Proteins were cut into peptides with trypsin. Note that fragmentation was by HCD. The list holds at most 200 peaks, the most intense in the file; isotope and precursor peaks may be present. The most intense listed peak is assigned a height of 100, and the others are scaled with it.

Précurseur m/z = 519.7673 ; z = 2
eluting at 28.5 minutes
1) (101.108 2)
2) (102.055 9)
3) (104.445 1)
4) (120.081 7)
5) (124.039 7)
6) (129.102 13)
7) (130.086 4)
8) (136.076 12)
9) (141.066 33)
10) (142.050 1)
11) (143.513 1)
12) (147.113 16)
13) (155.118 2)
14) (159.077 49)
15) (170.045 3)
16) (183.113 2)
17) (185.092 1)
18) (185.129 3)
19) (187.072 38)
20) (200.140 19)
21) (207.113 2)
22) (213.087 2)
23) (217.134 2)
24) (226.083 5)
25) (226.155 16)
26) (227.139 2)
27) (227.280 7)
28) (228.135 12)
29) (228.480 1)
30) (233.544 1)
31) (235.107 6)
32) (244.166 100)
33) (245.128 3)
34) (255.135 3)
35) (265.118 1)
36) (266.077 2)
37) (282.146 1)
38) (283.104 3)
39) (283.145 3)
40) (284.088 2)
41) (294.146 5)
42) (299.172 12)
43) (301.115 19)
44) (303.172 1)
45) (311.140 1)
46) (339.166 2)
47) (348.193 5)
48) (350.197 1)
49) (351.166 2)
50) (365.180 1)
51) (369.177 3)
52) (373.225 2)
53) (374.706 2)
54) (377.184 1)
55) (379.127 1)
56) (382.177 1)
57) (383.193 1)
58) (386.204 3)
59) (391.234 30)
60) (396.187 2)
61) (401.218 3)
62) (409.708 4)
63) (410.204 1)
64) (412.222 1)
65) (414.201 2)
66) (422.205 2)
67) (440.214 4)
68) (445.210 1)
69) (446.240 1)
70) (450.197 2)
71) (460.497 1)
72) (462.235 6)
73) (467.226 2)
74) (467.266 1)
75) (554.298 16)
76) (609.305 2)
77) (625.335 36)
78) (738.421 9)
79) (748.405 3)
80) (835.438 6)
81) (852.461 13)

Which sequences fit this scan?
GENLAYFPK
Confidence in the match: 99%
Alternatives: none found

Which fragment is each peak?
101.108 is K immonium, 102.055 is E immonium, 120.081 is F immonium, 129.102 is y1-H2O, 130.086 is y1-NH3, 136.076 is Y immonium, 147.113 is y1, 159.077 is a2, 185.129 is int(LA), 187.072 is b2, 200.140 is int(NL-CO), 207.113 is int(AY-CO), 217.134 is int(FP-CO), 226.155 is y2-H2O, 227.139 is y2-NH3, 228.135 is int(NL), 235.107 is int(AY), 244.166 is y2, 245.128 is int(FP), 283.104 is b3-H2O, 283.145 is int(YF-CO), 284.088 is b3-NH3, 299.172 is int(NLA), 301.115 is b3, 311.140 is int(YF), 348.193 is int(LAY), 373.225 is y3-H2O, 382.177 is int(AYF), 386.204 is a4, 391.234 is y3, 396.187 is b4-H2O, 414.201 is b4, 462.235 is int(NLAY), 467.226 is b5-H2O, 554.298 is y4, 625.335 is y5, 738.421 is y6, 835.438 is y7-NH3, 852.461 is y7

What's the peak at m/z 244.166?
That's y2 at m/z 244.166, in other words the last 2 residues (PK), charge 1+.

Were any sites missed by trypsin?
Count: 0.

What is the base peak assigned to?
m/z 244.166 = y2; the last 2 residues (PK), charge 1+.

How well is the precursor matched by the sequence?
m/z calculated: 519.7664. Resulting error: +1.8 ppm.